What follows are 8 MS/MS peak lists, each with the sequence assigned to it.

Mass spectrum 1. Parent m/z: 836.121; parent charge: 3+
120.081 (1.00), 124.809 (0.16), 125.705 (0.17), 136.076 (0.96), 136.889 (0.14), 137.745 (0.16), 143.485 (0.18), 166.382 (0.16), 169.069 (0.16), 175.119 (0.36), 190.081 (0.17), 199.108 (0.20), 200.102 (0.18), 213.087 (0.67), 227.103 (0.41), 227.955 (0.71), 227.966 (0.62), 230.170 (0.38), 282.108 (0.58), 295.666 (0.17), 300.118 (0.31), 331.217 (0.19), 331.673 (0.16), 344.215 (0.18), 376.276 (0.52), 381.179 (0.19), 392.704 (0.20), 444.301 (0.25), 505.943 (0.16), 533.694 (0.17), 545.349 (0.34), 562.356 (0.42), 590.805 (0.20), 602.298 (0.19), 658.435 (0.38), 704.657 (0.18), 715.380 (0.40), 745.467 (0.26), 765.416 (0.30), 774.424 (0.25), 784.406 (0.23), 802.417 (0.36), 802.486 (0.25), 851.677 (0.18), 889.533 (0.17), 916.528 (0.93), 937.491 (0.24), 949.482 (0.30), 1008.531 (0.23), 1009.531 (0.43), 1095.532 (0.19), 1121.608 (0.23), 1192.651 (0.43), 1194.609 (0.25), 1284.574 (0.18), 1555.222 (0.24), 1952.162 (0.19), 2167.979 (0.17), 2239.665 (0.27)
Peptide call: [+229.1629]-TITISGNPDSVALAQYLINMR (very strong, 99%)
Molecular formula: C107[13C]4H185N28[15N]O34S | Matched intensity: 35% | Cleavages seen: 12 of 20 | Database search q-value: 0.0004 | Source protein: Mushroom-body expressed, isoform H (mub, M9NGB9) | Organism: Drosophila melanogaster | Measured neutral mass: 2505.341 Da
Marked peaks:
175.12 → y1
937.49 → y7
1008.53 → y8
1121.61 → y9
1192.65 → y10
331.22 → b1
444.30 → b2
545.35 → b3
658.44 → b4
745.47 → b5
802.49 → b6
916.53 → b7
282.11 → int. PDS-H2O
300.12 → int. PDS
136.08 → imm Y
230.17 → tag ion

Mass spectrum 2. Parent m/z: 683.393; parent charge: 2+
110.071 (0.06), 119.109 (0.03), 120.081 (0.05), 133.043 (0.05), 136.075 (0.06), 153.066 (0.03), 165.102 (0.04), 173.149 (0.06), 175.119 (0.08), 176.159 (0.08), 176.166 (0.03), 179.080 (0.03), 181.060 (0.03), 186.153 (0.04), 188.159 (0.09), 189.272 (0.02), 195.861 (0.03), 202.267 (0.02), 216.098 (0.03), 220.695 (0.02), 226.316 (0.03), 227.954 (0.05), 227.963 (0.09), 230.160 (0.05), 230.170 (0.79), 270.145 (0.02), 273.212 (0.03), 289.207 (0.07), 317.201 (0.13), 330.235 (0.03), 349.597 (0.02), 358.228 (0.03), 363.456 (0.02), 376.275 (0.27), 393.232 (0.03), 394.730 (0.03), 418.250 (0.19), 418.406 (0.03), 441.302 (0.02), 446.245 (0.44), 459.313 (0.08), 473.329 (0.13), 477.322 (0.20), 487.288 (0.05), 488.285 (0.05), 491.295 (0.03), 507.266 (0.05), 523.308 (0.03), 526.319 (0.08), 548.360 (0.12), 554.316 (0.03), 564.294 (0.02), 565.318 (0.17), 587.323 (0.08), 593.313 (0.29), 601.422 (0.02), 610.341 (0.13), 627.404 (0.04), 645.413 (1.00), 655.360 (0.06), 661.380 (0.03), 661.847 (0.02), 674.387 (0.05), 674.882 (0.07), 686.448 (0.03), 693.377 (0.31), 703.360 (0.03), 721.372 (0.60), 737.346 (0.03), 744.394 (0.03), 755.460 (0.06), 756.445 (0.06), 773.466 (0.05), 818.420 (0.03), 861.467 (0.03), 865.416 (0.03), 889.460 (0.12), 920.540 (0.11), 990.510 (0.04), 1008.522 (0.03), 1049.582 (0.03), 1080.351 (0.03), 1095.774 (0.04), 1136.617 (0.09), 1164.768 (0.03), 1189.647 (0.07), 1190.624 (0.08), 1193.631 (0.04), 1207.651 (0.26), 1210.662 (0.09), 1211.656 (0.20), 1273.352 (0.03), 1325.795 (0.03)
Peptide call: [+229.1629]-SEFQPATK[+229.1629] (very strong, 99%)
Molecular formula: C56[13C]8H102N12[15N]2O18 | Matched intensity: 63% | Cleavages seen: 7 of 7 | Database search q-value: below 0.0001 | Source protein: LD21662p (anon-WO0172774.118, Q9VSW7) | Organism: Drosophila melanogaster | Measured neutral mass: 1364.771 Da
Marked peaks:
376.28 → y1
477.32 → y2
548.36 → y3
645.41 → y4
773.47 → y5
920.54 → y6
1049.58 → y7
317.20 → b1
446.25 → b2
593.31 → b3
721.37 → b4
818.42 → b5
889.46 → b6
990.51 → b7
459.31 → y2-H2O
627.40 → y4-H2O
755.46 → y5-H2O
756.45 → y5-NH3
703.36 → b4-H2O
289.21 → a1
418.25 → a2
565.32 → a3
693.38 → a4
861.47 → a6
674.39 → precursor-H2O^2+
674.88 → precursor-NH3^2+
270.15 → int. PAT
120.08 → imm F
230.17 → tag ion

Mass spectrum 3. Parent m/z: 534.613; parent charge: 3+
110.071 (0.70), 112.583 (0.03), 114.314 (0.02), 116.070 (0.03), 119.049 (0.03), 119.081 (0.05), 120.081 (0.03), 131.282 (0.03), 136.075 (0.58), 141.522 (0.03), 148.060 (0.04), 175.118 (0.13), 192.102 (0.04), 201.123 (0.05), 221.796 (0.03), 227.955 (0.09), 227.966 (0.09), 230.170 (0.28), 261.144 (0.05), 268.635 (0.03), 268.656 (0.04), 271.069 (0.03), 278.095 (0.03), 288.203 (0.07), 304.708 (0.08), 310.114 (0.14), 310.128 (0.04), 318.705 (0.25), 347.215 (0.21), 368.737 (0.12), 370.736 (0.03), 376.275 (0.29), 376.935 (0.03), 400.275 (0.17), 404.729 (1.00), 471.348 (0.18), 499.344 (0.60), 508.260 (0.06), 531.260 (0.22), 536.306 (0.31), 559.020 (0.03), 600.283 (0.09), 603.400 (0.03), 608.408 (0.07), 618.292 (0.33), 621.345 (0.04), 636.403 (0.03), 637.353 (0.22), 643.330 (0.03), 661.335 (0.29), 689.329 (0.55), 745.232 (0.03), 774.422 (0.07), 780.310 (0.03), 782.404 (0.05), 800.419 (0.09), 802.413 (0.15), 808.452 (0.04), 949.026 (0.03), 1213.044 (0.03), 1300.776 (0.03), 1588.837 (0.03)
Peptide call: [+229.1629]-ADDSAIYTC[+57.0215]K[+229.1629] (very strong, 99%)
Molecular formula: C63[13C]8H114N14[15N]2O23S | Matched intensity: 42% | Cleavages seen: 7 of 9 | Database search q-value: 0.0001 | Source protein: Titin (sls, Q9I7U4) | Organism: Drosophila melanogaster | Measured neutral mass: 1600.817 Da
Marked peaks:
376.28 → y1
536.31 → y2
268.66 → y2^2+
637.35 → y3
800.42 → y4
531.26 → b3
618.29 → b4
689.33 → b5
802.41 → b6
782.40 → y4-H2O
600.28 → b4-H2O
661.34 → a5
774.42 → a6
136.08 → imm Y
230.17 → tag ion

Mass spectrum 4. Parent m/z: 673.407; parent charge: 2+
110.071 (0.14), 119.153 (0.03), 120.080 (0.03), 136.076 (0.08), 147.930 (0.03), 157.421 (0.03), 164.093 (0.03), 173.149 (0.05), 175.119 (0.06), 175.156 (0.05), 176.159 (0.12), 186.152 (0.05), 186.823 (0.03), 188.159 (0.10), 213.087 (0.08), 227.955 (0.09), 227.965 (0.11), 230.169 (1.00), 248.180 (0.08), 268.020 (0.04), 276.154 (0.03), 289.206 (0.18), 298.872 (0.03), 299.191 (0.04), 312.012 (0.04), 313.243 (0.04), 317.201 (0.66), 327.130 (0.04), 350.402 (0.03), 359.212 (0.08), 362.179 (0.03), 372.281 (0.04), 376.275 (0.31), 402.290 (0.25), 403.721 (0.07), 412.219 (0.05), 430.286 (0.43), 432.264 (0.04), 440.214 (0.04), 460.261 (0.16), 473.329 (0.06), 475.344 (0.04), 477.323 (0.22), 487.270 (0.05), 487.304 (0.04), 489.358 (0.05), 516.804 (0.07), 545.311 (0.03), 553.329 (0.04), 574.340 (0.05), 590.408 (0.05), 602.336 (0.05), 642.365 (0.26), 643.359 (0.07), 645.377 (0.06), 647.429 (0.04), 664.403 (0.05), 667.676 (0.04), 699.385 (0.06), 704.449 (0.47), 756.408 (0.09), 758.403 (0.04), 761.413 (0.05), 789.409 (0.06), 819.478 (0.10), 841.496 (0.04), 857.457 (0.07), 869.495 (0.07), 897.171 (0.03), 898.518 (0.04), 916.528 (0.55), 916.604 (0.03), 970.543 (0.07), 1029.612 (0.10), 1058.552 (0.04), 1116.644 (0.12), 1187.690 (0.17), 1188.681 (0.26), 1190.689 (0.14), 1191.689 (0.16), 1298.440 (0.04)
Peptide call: [+229.1629]-SLPDGGLTK[+229.1629] (very strong, 99%)
Molecular formula: C54[13C]8H106N12[15N]2O18 | Matched intensity: 58% | Cleavages seen: 8 of 8 | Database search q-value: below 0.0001 | Measured neutral mass: 1344.799 Da
Marked peaks:
376.28 → y1
477.32 → y2
590.41 → y3
647.43 → y4
704.45 → y5
819.48 → y6
916.53 → y7
1029.61 → y8
317.20 → b1
430.29 → b2
642.37 → b4
699.39 → b5
756.41 → b6
869.50 → b7
970.54 → b8
898.52 → y7-H2O
289.21 → a1
402.29 → a2
841.50 → a7
664.40 → precursor-H2O^2+
213.09 → int. PD
327.13 → int. PDGG
440.21 → int. PDGGL
230.17 → tag ion

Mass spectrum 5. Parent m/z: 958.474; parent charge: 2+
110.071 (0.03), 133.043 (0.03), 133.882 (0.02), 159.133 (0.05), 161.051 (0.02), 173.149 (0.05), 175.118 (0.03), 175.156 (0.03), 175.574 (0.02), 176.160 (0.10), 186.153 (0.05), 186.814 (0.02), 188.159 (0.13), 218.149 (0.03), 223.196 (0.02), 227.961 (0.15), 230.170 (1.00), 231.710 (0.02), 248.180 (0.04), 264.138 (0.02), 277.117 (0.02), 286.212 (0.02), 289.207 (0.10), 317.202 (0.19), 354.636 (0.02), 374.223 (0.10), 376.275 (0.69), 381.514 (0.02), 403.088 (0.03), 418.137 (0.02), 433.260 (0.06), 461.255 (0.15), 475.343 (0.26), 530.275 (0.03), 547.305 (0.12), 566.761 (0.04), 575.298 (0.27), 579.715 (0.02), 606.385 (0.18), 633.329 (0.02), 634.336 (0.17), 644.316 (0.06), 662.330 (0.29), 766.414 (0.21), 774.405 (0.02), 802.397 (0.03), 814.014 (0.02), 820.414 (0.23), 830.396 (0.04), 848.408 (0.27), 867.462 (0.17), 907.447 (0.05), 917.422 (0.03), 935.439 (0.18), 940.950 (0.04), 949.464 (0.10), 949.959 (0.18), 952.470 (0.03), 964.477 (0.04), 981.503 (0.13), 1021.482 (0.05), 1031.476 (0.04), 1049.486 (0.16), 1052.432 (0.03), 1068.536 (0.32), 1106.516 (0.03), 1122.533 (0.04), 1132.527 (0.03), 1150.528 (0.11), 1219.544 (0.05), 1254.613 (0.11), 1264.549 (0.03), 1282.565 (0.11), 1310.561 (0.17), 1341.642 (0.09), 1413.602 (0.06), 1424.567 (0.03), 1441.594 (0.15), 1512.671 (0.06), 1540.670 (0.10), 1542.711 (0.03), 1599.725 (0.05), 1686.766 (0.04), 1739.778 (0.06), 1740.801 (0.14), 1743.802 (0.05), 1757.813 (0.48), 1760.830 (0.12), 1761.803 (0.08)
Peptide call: [+229.1629]-SGSNSWSNTC[+57.0215]MVK[+229.1629] (very strong, 99%)
Molecular formula: C74[13C]8H132N20[15N]2O26S2 | Matched intensity: 74% | Cleavages seen: 12 of 12 | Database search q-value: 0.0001 | Measured neutral mass: 1914.933 Da
Marked peaks:
376.28 → y1
475.34 → y2
606.39 → y3
766.41 → y4
867.46 → y5
981.50 → y6
1068.54 → y7
1254.61 → y8
1341.64 → y9
1542.71 → y11
317.20 → b1
374.22 → b2
461.26 → b3
575.30 → b4
662.33 → b5
848.41 → b6
935.44 → b7
1049.49 → b8
1150.53 → b9
1310.56 → b10
1441.59 → b11
1540.67 → b12
964.48 → y6-NH3
644.32 → b5-H2O
830.40 → b6-H2O
917.42 → b7-H2O
1031.48 → b8-H2O
1132.53 → b9-H2O
1424.57 → b11-NH3
289.21 → a1
433.26 → a3
547.31 → a4
634.34 → a5
820.41 → a6
907.45 → a7
1021.48 → a8
1122.53 → a9
1282.57 → a10
1413.60 → a11
1512.67 → a12
949.46 → precursor-H2O^2+
949.96 → precursor-NH3^2+
133.04 → imm C(cam)
230.17 → tag ion

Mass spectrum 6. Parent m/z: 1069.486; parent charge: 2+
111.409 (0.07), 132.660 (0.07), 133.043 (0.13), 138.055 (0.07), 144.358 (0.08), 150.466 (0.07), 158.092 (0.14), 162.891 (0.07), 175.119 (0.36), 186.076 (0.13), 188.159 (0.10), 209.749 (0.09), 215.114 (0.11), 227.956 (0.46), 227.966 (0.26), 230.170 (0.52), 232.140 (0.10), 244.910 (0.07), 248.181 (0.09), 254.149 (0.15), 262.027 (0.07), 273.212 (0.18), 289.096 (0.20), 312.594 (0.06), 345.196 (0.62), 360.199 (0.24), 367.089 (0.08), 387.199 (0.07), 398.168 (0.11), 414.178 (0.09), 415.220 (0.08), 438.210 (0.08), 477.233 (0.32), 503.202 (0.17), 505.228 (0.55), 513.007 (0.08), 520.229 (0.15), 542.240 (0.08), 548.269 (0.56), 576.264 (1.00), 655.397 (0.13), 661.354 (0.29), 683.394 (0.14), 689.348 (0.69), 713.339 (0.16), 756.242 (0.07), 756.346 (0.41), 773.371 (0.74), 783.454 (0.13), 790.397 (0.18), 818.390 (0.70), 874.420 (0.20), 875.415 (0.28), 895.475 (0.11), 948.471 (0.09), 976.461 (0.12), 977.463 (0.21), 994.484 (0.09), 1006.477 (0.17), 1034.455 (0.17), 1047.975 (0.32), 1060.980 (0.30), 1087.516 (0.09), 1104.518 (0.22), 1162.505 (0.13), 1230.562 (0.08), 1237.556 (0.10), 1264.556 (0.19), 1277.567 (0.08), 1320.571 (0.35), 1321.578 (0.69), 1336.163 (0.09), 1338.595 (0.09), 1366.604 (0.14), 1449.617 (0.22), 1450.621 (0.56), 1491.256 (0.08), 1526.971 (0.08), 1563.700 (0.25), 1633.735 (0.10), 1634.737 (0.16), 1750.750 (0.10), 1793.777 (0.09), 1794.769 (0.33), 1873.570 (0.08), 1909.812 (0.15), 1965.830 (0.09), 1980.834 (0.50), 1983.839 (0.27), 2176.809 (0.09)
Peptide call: [+229.1629]-DC[+57.0215]AIEGTQC[+57.0215]TPGVC[+57.0215]GAGR (very strong, 99%)
Molecular formula: C81[13C]4H141N26[15N]O31S3 | Matched intensity: 57% | Cleavages seen: 14 of 17 | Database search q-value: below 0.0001 | Measured neutral mass: 2136.957 Da
Marked peaks:
175.12 → y1
232.14 → y2
360.20 → y4
520.23 → y5
773.37 → y8
874.42 → y9
1034.46 → y10
1162.51 → y11
1320.57 → y13
1449.62 → y14
1633.74 → y16
1793.78 → y17
345.20 → b1
505.23 → b2
576.26 → b3
689.35 → b4
818.39 → b5
875.42 → b6
976.46 → b7
1104.52 → b8
1264.56 → b9
158.09 → y1-NH3
215.11 → y2-NH3
503.20 → y5-NH3
756.35 → y8-NH3
477.23 → a2
548.27 → a3
661.35 → a4
790.40 → a5
948.47 → a7
254.15 → int. PGV
289.10 → int. QC[+57.0215]
414.18 → int. PGVC[+57.0215]
542.24 → int. PGVC[+57.0215]GA
133.04 → imm C(cam)
230.17 → tag ion
1634.74 → y16 isotope

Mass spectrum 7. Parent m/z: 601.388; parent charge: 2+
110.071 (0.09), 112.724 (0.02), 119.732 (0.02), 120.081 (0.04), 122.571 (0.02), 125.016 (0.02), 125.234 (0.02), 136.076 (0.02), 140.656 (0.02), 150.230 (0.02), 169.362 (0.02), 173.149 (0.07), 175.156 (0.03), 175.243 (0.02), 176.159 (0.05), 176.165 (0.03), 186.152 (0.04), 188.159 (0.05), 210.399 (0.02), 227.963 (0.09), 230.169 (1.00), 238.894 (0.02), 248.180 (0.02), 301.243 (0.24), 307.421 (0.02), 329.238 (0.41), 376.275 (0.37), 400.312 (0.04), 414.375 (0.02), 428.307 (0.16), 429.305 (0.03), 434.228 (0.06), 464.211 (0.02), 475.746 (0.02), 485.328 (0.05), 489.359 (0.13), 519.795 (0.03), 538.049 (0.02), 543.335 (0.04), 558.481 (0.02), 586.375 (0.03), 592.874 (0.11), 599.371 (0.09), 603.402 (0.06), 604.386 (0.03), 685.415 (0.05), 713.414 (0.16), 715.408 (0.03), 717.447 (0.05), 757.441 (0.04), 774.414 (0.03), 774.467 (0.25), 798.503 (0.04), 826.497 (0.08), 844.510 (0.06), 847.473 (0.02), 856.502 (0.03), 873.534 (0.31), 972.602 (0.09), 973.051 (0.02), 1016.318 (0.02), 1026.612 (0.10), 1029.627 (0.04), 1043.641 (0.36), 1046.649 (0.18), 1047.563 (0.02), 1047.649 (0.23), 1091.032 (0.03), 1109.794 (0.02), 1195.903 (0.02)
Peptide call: [+229.1629]-VVGNNLK[+229.1629] (very strong, 99%)
Molecular formula: C48[13C]8H98N12[15N]2O14 | Matched intensity: 61% | Cleavages seen: 6 of 6 | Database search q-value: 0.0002 | Measured neutral mass: 1200.761 Da
Marked peaks:
376.28 → y1
489.36 → y2
603.40 → y3
717.45 → y4
774.47 → y5
873.53 → y6
329.24 → b1
428.31 → b2
485.33 → b3
599.37 → b4
713.41 → b5
826.50 → b6
586.38 → y3-NH3
757.44 → y5-NH3
856.50 → y6-NH3
301.24 → a1
400.31 → a2
685.42 → a5
798.50 → a6
592.87 → precursor-NH3^2+
230.17 → tag ion

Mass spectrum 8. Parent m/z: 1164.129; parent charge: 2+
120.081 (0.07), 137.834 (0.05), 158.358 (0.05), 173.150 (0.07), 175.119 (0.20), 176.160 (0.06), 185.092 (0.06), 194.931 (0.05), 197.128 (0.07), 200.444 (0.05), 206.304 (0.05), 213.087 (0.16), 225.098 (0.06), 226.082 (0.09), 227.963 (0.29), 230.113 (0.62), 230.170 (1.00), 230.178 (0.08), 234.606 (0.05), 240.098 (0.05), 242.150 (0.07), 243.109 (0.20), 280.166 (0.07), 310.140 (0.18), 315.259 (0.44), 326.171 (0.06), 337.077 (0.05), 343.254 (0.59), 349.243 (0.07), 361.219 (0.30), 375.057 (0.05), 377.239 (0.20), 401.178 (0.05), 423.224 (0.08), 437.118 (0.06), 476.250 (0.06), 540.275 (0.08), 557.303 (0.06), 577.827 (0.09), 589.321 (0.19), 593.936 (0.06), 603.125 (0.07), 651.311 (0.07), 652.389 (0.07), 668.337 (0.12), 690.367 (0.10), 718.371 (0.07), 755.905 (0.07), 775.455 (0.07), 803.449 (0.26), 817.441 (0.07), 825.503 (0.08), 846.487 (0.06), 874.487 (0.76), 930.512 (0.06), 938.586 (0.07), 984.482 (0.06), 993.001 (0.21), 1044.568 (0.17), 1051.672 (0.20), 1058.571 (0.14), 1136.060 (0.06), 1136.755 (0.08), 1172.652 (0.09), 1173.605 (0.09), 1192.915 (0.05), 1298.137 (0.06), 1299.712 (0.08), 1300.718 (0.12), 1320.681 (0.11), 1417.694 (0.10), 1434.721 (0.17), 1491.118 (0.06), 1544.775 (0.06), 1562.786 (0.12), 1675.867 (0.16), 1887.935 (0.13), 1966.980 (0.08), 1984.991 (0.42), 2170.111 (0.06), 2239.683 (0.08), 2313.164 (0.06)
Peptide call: [+229.1629]-LPPDIQNFENLVELDVSR (very strong, 99%)
Molecular formula: C101[13C]4H168N25[15N]O33 | Matched intensity: 47% | Cleavages seen: 15 of 17 | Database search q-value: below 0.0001 | Measured neutral mass: 2326.243 Da
Marked peaks:
175.12 → y1
361.22 → y3
476.25 → y4
589.32 → y5
718.37 → y6
817.44 → y7
930.51 → y8
1044.57 → y9
1173.61 → y10
1320.68 → y11
1434.72 → y12
1562.79 → y13
1675.87 → y14
1887.94 → y16
1984.99 → y17
993.00 → y17^2+
343.25 → b1
652.39 → b4
1417.69 → y12-NH3
1544.78 → y13-H2O
1966.98 → y17-H2O
984.48 → y17-NH3^2+
315.26 → a1
310.14 → int. PPD
326.17 → int. PDI
423.22 → int. PPDI
120.08 → imm F
230.17 → tag ion

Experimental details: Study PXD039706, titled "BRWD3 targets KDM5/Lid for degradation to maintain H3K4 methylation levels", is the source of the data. Source species: Drosophila melanogaster. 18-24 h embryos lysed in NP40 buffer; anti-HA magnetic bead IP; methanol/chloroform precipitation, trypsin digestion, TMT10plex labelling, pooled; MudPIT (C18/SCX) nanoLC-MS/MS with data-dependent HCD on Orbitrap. Recorded for this sample: material: embryos; time: 18-24 h after egg laying; extract: anti-HA immunoprecipitation; mixed conditions: BRWD3-HA IP and Oregon-R control IP, 3 replicates each. The protease used was trypsin. Acquisition: HCD on Orbitrap Fusion.